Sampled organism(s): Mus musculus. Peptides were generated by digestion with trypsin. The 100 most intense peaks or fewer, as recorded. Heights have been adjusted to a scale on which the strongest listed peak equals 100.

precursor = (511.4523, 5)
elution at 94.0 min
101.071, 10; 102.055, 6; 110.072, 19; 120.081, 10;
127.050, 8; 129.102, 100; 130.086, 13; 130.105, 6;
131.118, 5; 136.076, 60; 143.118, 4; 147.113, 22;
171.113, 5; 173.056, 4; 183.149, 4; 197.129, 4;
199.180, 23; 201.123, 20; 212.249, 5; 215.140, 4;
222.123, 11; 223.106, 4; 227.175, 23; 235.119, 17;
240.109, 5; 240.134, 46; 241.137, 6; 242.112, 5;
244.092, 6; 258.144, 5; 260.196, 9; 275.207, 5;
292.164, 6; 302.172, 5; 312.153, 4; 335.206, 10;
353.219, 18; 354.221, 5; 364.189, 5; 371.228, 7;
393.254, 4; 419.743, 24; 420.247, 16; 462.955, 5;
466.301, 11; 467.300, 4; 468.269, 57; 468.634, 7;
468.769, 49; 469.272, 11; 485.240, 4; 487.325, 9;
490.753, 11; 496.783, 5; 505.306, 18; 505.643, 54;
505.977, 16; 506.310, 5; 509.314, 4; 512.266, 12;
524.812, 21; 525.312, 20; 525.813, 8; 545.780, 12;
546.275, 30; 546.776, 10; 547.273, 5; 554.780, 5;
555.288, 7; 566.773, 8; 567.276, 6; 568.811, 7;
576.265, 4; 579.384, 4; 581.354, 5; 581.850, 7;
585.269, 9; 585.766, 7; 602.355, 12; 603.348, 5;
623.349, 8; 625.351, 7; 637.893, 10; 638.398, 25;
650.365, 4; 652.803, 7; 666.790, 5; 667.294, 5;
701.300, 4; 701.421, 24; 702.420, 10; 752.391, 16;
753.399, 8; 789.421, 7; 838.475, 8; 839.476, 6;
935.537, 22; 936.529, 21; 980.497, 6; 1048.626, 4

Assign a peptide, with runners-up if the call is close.
GDPHEM[+15.9949]KVTSAYLQDIENAYKK
Assignment confidence: very strong
Could also be: none found

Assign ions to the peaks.
Q immonium 101.07
E immonium 102.06
H immonium 110.07
y1-H2O 129.10
y1-NH3 130.09
y1-H2O isotope 130.11
Y immonium 136.08
y1 147.11
b2 173.06
a3 242.11
y2 275.21
y8++ 490.75
y4 509.31
y9-H2O++ 545.78
y9-NH3++ 546.28
y9-NH3++ isotope 546.78
y9-NH3++ 2nd isotope 547.27
y9++ 554.78
b11-H2O++ 576.27
b11++ 585.27
b11++ isotope 585.77
y5 623.35
b12++ 666.79
b12++ isotope 667.29
y6 752.39
y6 isotope 753.40
y8 980.50
Likely interfering peptide: EKLILPHVDVQLK (3+, m/z 511.31): b2 258.14, y2 260.20, b3 371.23, y4 487.33, y6 701.42, y7 838.48